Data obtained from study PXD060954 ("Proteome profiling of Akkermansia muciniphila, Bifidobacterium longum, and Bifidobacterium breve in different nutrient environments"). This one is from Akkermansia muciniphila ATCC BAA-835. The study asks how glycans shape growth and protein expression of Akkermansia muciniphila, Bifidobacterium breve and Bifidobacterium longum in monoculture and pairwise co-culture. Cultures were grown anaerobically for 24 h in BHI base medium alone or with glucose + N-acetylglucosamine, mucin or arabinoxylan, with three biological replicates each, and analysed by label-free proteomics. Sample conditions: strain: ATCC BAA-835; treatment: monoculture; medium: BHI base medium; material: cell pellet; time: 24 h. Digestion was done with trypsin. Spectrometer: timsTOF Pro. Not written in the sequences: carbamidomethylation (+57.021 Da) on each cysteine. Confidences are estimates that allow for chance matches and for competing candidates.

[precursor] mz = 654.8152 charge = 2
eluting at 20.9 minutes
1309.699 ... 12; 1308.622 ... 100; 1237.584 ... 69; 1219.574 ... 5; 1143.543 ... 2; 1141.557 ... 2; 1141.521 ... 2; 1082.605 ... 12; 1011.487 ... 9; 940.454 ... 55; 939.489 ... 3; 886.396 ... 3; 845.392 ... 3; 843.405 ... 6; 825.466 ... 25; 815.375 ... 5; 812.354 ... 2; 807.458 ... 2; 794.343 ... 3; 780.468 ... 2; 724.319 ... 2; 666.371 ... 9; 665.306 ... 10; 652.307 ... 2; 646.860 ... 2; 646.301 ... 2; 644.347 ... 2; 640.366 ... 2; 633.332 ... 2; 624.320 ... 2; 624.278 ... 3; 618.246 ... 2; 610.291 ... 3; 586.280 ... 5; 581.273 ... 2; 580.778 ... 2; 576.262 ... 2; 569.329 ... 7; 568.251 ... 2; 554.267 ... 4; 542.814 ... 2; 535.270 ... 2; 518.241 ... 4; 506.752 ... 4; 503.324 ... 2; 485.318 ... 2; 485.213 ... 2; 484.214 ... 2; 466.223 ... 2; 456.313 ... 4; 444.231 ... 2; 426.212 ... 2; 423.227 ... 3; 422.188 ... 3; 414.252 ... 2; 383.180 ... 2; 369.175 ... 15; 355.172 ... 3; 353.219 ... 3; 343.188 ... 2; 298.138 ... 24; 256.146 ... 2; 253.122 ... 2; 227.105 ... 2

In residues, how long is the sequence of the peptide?
Peptide length = 11 residues.

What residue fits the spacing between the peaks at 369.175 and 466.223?
The spacing comes out at 97.048. That corresponds to proline (P), residue mass 97.053.

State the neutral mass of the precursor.
With 1.00728 as the proton mass, (m/z − 1.00728) × 2 = 1307.616 Da.

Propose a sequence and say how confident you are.
APEAPWAYFEK (almost certain)

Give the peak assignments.
298.138: b3
355.172: int. APW
369.175: b4
423.227: y3
426.212: int. APWA
466.223: b5
484.214: int. EAPW
518.241: int. PWAY
568.251: int. WAYF
581.273: int. PEAPW
586.280: y4
610.291: y10-H2O++
646.301: parent-NH3++
652.307: b6
665.306: int. PWAYF
794.343: int. PWAYFE
843.405: y6
886.396: b8
940.454: y7
1011.487: y8
1219.574: y10-H2O
1237.584: y10
1308.622: parent

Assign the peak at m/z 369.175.
Assignment for m/z 369.175: b4, i.e. the first 4 residues (APEA), charge 1+.

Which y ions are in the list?
y3, y4, y6, y7, y8 and y10.

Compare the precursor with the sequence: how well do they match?
Theoretical m/z 654.8166; mass error -2.1 ppm.